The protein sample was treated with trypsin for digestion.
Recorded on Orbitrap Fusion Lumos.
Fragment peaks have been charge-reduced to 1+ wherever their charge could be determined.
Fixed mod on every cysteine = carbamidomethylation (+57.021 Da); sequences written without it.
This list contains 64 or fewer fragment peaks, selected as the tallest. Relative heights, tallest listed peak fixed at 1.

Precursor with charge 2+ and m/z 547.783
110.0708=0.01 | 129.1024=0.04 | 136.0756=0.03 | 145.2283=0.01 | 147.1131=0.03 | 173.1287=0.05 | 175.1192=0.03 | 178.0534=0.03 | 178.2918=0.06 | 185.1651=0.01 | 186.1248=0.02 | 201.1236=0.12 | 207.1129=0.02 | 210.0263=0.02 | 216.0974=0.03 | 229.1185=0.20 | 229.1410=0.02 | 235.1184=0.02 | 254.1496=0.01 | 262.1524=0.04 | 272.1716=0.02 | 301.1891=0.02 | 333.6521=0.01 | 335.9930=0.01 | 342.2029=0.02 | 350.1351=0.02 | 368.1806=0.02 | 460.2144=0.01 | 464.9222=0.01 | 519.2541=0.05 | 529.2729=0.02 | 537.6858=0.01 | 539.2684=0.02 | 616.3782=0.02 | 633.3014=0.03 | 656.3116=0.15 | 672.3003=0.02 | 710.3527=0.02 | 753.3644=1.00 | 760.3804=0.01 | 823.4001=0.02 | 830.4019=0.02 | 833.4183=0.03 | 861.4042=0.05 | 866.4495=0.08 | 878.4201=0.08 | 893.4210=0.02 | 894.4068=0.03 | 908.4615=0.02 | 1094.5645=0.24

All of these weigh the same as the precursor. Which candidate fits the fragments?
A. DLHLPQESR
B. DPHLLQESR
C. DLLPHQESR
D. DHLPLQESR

C, namely DLLPHQESR.

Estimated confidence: 99%
Explained peaks: imm. H at 110.07 | y1+ at 175.12 | a2+ at 201.12 | b2+ at 229.12 | internal PH at 235.12 | y2+ at 262.15 | b3+ at 342.20 | y6-H2O++ at 368.18 | y4+ at 519.25 | parent-NH3++ at 539.27 | y5+ at 656.31 | y6+ at 753.36 | b7+ at 833.42 | y7+ at 866.45 | parent+ at 1094.56